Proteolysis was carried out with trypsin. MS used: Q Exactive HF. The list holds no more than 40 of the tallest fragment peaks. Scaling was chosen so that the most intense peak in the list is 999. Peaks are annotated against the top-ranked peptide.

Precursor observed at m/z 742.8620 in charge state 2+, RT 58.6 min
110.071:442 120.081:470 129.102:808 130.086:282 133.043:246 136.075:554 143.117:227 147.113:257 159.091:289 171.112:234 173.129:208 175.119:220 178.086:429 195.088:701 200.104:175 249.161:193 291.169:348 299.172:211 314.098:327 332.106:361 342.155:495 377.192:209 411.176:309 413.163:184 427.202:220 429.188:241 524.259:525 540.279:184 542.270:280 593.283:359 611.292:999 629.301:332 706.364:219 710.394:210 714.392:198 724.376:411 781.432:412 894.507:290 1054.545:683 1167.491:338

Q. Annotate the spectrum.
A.
- y8, 1054.545
- H immonium, 110.071
- y6, 781.432
- b3, 332.106
- b3-H2O, 314.098
- y7, 894.507
- C(cam) immonium, 133.043
- K(ac) immonium, 143.117
- y1, 175.119
- y3, 427.202
- y5, 710.394
- y4, 540.279
- b4-H2O, 413.163

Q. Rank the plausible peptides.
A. DDTVC[Carbamidomethyl]LAK[Acetyl]LHDR
Probability correct: 90%

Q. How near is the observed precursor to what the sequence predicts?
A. The computed m/z is 742.8617; the error is therefore +0.3 ppm.

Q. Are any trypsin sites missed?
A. Zero.

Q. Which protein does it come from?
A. Serotransferrin (TF, P02787), residues 652 to 663.

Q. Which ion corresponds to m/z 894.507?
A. The ion y7 gives the peak at m/z 894.507; it corresponds to the last 7 residues (LAKLHDR), charge 1+.